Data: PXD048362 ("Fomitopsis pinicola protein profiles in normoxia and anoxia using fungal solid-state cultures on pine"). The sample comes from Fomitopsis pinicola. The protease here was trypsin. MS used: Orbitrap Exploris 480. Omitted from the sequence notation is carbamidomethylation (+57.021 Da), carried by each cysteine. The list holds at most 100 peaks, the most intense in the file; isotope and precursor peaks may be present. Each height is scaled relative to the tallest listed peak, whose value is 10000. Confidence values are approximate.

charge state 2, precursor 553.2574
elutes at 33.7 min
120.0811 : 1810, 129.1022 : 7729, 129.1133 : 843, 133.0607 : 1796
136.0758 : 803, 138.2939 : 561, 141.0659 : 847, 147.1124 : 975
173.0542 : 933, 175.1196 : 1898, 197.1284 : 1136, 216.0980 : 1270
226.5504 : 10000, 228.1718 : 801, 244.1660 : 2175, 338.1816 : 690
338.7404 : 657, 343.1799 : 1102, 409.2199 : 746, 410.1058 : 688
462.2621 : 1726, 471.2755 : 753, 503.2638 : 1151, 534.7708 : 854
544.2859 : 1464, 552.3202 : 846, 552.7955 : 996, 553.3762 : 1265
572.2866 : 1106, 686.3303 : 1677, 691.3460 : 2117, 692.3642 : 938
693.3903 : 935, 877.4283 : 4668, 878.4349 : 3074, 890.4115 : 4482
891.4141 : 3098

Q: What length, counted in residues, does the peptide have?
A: Length: 9 residues.

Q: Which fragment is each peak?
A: 120.08: imm F, 129.11: imm R, 136.08: imm Y, 175.12: y_1, 216.10: b_2, 338.18: y_2, 409.22: y_3, 572.29: y_4, 686.33: y_5, 890.41: y_7, 891.41: y_7 iso1

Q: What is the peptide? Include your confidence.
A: SQGFNYAYR
Match confidence: 99%

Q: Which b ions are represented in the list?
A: b2.

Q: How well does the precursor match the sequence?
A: Calculated m/z: 553.2567; error: +1.3 ppm.